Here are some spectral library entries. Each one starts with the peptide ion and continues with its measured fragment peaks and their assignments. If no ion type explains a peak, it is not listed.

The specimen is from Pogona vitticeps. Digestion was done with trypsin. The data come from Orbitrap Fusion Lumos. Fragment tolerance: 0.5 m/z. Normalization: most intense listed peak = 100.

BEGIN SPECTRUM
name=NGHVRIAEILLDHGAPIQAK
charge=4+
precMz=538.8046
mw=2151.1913
- 439.44|20% (b8^2)
- 496.24|42% (b9^2)
- 530.67|61% (y15^3)
- 533.26|26% (b15^3)
- 556.52|35% (y5)
- 581.97|20% (y11^2)
- 608.93|100% (b11^2)
- 627.62|30% (y6)
- 661.45|18% (y18^3)
- 684.55|41% (y7)
- 763.57|18% (b14^2)
- 1216.64|50% (b11)
END SPECTRUM
Match confidence: 99%

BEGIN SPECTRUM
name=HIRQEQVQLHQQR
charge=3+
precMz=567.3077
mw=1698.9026
- 284.80|14% (y4^2)
- 396.73|41% (b6^2)
- 431.32|21% (y3)
- 446.42|27% (b7^2)
- 455.01|17% (y7^2)
- 501.32|11% (b8-H2O^2)
- 510.46|57% (b8^2)
- 519.05|11% (y8^2)
- 561.42|100% (parent-H2O^3)
- 636.41|9% (a5)
- 647.53|9% (y10^2)
- 681.43|38% (y5)
- 699.63|12% (b11^2)
- 763.60|11% (b12^2)
- 782.10|33% (y12^2)
- 792.42|28% (b6)
- 809.50|35% (y6)
- 891.50|19% (b7)
- 908.53|11% (y7)
- 1019.54|11% (b8)
- 1132.70|14% (b9)
END SPECTRUM
Match confidence: 99%